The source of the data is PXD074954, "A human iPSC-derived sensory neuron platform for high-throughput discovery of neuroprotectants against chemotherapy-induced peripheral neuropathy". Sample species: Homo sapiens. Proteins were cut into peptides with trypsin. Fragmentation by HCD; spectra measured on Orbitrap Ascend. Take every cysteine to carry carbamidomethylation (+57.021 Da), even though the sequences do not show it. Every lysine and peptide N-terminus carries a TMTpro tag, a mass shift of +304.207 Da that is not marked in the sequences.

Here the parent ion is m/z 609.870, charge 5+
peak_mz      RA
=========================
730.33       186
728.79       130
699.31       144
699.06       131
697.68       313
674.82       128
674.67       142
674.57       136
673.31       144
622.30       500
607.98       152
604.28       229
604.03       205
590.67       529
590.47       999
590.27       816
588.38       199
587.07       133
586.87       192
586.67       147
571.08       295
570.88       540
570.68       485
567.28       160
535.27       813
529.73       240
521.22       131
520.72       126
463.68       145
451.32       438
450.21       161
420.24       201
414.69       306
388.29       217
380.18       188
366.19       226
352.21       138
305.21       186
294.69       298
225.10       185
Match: DDSHS[Phospho]AEDS[Phospho]EDEKEDHK
Confidence in the match: firm, 98%
PTMs: phosphorylation on S5 and phosphorylation on S9
Calculated monoisotopic mass: 3044.3107 Da
Bond coverage: 8 of 16
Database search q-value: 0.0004
Protein match: Nuclear ubiquitous casein and cyclin-dependent kinase substrate 1 (NUCKS1, Q9H1E3)
Protein positions: 71-87
Taxon: Homo sapiens
Precursor neutral mass: 3044.314 Da
Peak identities:
y2 2+	294.69
cleaved tag	305.21
y3 2+	352.21
b4 2+	380.18
b5-H3PO4 2+	414.69
b1	420.24
b6-H3PO4 2+	450.21
y1	451.32
b5 2+	463.68
b2	535.27
y2	588.38
parent-H3PO4 5+	590.27
parent-H3PO4 5+ isotope	590.47
parent-H3PO4 5+ 2nd isotope	590.67
b3	622.30